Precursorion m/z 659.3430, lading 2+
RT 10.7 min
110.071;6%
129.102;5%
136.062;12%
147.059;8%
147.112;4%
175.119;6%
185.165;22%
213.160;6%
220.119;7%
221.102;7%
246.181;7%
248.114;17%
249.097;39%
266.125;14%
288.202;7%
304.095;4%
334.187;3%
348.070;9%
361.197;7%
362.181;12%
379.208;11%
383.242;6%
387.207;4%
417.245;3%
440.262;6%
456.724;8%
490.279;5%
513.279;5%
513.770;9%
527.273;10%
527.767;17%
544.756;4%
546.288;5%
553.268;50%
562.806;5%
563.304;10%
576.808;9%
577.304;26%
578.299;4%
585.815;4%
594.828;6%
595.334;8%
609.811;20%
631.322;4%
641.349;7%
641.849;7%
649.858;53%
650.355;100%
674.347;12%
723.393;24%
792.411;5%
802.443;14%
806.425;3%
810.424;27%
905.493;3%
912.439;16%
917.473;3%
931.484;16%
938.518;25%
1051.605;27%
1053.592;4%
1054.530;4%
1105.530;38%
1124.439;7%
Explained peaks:
175.119  y(1)
288.202  y(2)
417.245  y(3)
546.288  y(4)
674.347  y(5)
802.443  y(6)
931.484  y(7)
1105.530  y(8)
553.268  y(8)^2
609.811  y(9)^2
213.160  b(2)
387.207  b(3)
544.756  y(8)-NH3^2
185.165  a(2)
Peptide candidates:
1. VIC[Propionamide]EKQEELR - 45%
2. VLC[Propionamide]EKQEELR - 45%
Mass alone cannot separate the I and L versions.
Precursor neutral mass: 1316.671 Da

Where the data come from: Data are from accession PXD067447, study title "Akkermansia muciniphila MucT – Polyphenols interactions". The biological material was derived from Akkermansia muciniphila ATCC BAA-835. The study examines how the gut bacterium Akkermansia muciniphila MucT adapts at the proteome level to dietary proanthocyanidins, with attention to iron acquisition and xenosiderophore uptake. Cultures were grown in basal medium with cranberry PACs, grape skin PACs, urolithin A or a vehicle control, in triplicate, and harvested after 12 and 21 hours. Conditions of this sample: strain: MucT (ATCC BAA-835); material: cells; medium: basal medium; treatment: vehicle control; time: 12 h. The peptides come from proteins digested with trypsin. The instrument in this experiment was Orbitrap Exploris 480; ions were fragmented by HCD.